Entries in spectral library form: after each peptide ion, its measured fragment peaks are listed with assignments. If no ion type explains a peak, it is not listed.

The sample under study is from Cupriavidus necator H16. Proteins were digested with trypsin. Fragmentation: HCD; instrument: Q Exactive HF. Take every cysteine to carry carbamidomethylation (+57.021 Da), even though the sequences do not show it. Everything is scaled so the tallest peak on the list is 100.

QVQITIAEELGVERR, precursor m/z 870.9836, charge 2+
143.118 10 internal LG-CO
171.113 14 internal LG
175.119 18 y1
187.144 5 internal IT-CO
197.129 5 internal IT-H2O
200.139 6 a2
215.139 5 internal IT
228.135 7 b2
242.150 21 internal QI
331.220 11 y2
339.167 6 b3-NH3
341.218 9 internal VQI
356.193 8 b3
729.436 6 y6
757.421 6 y13++
858.479 4 y7
861.979 41 precursor-H2O++
862.474 100 precursor-NH3++
1041.533 6 y9-NH3
1058.561 6 y9
1255.664 6 y11-NH3
Certainty: 99%

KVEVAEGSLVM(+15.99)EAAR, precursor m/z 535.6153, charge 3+
175.119 17 y1
246.156 10 y2
265.140 11 y5-CH4SO++
297.139 14 y5++
317.193 18 y3
346.674 18 y6++
391.706 7 b8-H2O++
446.236 48 y4
456.281 9 b4
527.324 12 b5
529.273 59 y5-CH4SO
593.271 100 y5
628.343 36 y6-CH4SO
656.363 8 b6
692.340 51 y6
713.383 11 b7
782.404 33 b8-H2O
800.415 41 b8
885.502 9 a9
895.490 18 b9-H2O
913.500 39 b9
1012.568 7 b10
Certainty: 99%